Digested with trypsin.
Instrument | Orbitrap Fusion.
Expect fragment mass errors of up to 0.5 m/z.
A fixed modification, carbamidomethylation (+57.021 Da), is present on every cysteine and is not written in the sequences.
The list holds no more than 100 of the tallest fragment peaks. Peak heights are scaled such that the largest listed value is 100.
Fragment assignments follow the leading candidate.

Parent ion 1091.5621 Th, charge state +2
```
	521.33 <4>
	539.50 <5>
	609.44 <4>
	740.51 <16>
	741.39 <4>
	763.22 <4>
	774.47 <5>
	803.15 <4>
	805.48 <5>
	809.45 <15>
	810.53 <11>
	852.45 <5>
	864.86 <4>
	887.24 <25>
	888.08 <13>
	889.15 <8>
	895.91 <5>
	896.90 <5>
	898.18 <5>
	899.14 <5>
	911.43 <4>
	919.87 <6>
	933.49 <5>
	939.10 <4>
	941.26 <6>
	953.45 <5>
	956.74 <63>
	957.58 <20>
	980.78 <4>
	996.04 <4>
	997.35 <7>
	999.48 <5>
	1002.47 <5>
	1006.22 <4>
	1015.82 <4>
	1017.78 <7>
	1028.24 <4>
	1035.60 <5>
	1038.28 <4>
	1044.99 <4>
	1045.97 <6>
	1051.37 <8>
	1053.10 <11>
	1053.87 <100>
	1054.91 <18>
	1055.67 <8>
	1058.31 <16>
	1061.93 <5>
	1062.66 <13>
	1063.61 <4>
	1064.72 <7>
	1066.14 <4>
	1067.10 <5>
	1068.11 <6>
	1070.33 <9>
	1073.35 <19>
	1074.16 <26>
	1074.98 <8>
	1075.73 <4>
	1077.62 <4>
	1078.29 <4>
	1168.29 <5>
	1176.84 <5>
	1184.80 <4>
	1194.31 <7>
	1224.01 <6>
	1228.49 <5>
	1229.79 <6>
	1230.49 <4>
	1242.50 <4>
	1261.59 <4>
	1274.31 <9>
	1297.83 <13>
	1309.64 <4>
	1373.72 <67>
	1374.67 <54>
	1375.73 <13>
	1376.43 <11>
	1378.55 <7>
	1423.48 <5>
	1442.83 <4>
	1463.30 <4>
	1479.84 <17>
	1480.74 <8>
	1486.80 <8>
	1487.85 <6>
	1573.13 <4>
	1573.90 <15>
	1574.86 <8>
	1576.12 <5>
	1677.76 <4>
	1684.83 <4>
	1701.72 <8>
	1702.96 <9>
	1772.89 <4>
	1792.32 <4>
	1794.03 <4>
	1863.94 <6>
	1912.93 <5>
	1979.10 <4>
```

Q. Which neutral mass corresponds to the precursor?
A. 2181.110 Da, which is the difference m/z − 1.00728 multiplied by 2.

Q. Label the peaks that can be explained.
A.
| m/z | ion |
|---|---|
| 805.48 | y7+ |
| 933.49 | y8+ +Q |
| 1062.66 | y9+ +E |
| 1373.72 | y12+ +PTL |
| 1486.80 | y13+ +L |
| 1573.90 | y14+ +S |
| 956.74 | y17++ +PIQ |
| 609.44 | b6+ |
| 809.45 | b8+ +SL |
| 1863.94 | b17+ |
| 1979.10 | b18+ +D |
| 1684.83 | y15-NH3+ |
| 1063.61 | y9+ M+1 |
| 1374.67 | y12+ M+1 |
| 1487.85 | y13+ M+1 |
| 1574.86 | y14+ M+1 |

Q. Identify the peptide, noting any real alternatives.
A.
* GNVPIQSLPTLEQTQAWDGK (98%)